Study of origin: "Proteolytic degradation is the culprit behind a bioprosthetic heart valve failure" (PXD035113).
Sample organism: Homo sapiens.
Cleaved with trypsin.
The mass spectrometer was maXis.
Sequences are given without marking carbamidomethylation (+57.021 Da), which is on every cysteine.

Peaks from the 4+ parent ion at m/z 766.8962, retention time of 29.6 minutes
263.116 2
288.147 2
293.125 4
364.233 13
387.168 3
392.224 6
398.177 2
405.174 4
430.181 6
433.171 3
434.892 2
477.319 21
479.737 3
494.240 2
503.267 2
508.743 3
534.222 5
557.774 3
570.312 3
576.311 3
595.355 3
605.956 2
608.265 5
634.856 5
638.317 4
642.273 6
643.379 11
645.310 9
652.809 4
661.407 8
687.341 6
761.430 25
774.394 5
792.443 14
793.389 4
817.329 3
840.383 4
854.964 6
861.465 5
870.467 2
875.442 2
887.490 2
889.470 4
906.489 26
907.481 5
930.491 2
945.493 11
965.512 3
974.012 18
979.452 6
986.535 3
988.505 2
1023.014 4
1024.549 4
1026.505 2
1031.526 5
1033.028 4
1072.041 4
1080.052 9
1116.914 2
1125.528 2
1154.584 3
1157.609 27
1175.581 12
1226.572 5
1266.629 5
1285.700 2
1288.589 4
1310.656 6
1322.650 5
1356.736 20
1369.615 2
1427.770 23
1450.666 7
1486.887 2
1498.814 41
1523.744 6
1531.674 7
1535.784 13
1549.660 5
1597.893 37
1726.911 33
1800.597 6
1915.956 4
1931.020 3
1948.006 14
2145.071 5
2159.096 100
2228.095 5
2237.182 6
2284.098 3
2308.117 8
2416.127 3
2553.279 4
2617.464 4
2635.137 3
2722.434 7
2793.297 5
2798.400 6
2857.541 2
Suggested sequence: IHILPSMNPDGYEVAAAQGPNKPGYLVGR
Estimated probability: 99%
Chemical formula: C137H214N38O40S | Calculated monoisotopic mass: 3063.5600 Da | Precursor error: -1.4 ppm | Cleavages seen: 15 of 28 | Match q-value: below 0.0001 | Protein: Carboxypeptidase N catalytic chain (CPN1, P15169) | Residues: 123-151 | Organism: Homo sapiens
What each peak is:
364.233 → b3
433.171 → PDGY internal
477.319 → b4
576.311 → y17(3+)
661.407 → b6
761.430 → y7
792.443 → b7
854.964 → y17-H2O(2+)
889.470 → b8-NH3
906.489 → b8
945.493 → y18(2+)
965.512 → y19-NH3(2+)
974.012 → y19(2+)
986.535 → y9-NH3
1023.014 → y20-NH3(2+)
1031.526 → b20(2+)
1080.052 → y21(2+)
1175.581 → b11
1285.700 → y12
1356.736 → y13
1427.770 → y14
1450.666 → b13-NH3
1498.814 → y15
1597.893 → y16
1726.911 → y17
2159.096 → y21